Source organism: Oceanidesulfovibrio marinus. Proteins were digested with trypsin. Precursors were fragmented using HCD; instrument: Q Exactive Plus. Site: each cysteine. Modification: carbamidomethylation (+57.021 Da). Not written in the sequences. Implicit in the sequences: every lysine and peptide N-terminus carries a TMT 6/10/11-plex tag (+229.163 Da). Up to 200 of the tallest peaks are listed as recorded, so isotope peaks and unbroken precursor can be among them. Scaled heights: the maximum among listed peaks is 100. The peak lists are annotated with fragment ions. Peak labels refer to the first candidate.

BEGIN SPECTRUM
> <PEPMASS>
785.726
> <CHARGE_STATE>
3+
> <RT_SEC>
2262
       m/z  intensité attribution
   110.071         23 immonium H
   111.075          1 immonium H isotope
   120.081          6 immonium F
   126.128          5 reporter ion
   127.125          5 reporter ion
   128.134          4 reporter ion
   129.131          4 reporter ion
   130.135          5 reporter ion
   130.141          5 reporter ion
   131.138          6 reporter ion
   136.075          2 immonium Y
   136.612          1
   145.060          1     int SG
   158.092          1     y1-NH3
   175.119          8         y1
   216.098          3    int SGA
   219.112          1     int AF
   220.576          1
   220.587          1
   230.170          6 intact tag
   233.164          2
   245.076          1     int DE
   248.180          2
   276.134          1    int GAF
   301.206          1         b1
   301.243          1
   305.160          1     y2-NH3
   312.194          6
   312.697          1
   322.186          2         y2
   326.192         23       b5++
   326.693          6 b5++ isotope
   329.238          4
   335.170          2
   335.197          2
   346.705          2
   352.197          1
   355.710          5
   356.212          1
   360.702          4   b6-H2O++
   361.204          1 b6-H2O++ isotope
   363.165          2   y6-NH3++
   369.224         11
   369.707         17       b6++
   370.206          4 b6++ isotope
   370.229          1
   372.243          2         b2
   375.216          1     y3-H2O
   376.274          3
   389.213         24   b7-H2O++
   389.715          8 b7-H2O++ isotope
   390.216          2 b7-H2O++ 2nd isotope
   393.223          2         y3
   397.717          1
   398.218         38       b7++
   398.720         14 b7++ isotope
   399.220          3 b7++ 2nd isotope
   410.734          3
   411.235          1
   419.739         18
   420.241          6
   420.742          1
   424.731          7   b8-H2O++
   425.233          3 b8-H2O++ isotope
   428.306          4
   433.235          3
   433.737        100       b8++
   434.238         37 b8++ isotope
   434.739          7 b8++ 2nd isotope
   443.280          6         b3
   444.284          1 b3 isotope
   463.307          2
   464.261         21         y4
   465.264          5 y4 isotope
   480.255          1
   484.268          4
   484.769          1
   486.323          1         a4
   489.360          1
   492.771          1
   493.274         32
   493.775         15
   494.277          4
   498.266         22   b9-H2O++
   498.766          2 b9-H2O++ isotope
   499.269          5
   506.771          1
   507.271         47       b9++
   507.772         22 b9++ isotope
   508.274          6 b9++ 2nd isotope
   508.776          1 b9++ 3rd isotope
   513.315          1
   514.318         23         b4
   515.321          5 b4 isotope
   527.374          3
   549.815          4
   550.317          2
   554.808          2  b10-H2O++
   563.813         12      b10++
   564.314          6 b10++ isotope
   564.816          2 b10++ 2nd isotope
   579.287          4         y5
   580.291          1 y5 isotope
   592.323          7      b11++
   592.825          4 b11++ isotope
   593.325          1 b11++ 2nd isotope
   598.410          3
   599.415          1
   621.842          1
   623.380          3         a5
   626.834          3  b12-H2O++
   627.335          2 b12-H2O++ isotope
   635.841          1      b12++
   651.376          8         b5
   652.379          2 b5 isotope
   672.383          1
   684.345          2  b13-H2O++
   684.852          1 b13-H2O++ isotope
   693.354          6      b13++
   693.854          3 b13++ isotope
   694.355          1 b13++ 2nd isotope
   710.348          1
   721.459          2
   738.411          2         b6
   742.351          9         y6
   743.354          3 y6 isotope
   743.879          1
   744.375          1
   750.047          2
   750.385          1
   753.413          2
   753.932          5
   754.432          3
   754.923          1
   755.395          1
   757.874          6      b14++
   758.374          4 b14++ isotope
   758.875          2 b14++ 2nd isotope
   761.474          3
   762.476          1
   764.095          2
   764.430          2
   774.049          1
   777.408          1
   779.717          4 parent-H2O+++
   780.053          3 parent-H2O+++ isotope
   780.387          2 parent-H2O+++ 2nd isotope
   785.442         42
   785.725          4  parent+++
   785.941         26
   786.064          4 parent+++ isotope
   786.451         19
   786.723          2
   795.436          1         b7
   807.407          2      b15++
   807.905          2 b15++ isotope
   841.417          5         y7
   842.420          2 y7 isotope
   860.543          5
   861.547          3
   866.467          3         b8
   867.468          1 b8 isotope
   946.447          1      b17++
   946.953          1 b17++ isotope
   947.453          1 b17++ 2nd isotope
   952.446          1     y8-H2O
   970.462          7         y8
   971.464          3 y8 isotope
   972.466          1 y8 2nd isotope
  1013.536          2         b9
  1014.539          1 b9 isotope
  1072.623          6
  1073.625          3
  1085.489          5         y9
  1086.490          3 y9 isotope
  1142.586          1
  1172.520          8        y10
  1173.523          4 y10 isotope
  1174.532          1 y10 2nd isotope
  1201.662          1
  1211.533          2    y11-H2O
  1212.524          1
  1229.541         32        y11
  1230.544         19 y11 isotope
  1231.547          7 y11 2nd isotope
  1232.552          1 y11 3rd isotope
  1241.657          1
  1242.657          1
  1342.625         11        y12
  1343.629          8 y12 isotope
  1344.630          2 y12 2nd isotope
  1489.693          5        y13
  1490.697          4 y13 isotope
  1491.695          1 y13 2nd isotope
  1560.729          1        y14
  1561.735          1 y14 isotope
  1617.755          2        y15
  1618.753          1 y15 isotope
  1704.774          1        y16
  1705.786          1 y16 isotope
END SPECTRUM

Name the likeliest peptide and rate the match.
AAAAHSGAFLGSDEVYDAAFR
Confidence: 0.99

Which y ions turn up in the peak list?
y1, y2, y3, y4, y5, y6, y7, y8, y9, y10, y11, y12, y13, y14, y15 and y16.

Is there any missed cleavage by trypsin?
No site was missed.